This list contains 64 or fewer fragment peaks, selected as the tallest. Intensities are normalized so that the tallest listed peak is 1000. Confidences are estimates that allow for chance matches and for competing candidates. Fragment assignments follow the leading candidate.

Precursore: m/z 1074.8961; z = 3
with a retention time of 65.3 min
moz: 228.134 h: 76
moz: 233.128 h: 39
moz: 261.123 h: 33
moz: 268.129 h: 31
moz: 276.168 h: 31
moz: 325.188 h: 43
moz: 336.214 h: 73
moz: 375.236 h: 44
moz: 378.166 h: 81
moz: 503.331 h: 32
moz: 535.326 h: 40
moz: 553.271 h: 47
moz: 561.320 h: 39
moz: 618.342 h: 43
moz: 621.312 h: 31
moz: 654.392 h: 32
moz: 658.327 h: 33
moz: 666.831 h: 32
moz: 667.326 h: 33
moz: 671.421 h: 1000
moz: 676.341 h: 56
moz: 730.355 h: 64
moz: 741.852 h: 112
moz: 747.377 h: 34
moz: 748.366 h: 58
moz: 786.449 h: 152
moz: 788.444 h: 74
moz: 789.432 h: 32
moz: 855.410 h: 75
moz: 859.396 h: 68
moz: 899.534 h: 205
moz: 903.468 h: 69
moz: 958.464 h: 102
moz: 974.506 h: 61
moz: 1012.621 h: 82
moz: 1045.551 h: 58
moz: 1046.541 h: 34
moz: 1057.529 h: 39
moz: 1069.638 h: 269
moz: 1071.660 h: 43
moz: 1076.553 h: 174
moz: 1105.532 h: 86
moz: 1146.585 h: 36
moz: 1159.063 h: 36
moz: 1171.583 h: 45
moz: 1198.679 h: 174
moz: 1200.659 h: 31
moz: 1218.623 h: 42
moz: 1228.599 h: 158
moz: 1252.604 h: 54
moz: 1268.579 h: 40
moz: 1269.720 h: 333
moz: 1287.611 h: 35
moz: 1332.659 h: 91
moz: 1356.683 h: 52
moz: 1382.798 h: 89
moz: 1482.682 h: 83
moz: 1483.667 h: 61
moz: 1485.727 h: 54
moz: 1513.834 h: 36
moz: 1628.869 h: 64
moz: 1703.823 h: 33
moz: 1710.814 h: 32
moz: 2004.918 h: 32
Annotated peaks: y6 = 671.421, y12 = 1269.720, y10 = 1069.638, y8 = 899.534, y11 = 1198.679, y7 = 786.449, b14 = 1332.659, y13 = 1382.798, y9 = 1012.621, internal YVD = 378.166, b2 = 228.134, b17^2+ = 855.410, b8 = 788.444, y6^2+ = 336.214, b9 = 903.468, y15 = 1628.869, b10 = 974.506, b15^2+ = 748.366, b11 = 1045.551, y3 = 375.236, b3 = 325.188, b6 = 618.342, y10^2+ = 535.326, y14 = 1513.834, b12 = 1146.585, b14^2+ M+1 = 667.326, b7-NH3 = 658.327, y4 = 503.331, y6-NH3 = 654.392, b14^2+ = 666.831, y2 = 276.168
Top hit: NLPVGHGLN(+0.98)AATGEYVDMIAEGIIDPAKVTR
P(correct): 80%

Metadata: Sample: Streptomyces peucetius subsp. caesius. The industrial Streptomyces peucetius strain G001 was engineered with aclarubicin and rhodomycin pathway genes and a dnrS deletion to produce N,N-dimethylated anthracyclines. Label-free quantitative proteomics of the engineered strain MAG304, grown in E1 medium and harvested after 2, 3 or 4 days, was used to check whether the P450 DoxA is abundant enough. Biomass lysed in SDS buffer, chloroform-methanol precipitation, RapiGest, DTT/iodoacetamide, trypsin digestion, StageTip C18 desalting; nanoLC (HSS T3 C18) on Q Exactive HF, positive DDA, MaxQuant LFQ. The protease used was trypsin. Fragment spectra were generated by HCD and measured on Q Exactive HF.